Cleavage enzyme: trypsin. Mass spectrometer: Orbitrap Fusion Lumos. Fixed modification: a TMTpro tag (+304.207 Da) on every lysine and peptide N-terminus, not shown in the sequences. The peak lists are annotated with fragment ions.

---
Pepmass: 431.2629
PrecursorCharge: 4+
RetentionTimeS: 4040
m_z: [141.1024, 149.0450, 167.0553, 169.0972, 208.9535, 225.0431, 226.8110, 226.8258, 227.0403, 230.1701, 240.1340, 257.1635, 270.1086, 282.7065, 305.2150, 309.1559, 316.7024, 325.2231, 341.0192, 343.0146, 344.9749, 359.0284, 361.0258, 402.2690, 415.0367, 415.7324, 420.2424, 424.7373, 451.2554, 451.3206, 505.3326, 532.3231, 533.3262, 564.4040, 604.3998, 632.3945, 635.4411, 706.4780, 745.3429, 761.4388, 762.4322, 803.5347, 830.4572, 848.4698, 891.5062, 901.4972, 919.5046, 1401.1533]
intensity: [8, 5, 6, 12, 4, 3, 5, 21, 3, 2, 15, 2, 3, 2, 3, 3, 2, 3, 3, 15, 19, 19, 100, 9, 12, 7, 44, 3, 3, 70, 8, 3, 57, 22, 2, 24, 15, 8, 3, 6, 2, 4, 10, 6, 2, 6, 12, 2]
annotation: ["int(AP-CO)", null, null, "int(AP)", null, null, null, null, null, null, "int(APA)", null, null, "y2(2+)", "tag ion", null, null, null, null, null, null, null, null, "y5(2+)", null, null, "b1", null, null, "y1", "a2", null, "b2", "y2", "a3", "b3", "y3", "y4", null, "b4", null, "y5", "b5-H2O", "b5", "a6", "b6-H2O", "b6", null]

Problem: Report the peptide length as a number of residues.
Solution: Number of residues: 11.

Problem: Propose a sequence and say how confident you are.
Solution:
1. DLVESAPAALK	99%

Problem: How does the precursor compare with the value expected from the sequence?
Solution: With a calculated m/z of 431.2628, the error comes to +0.3 ppm.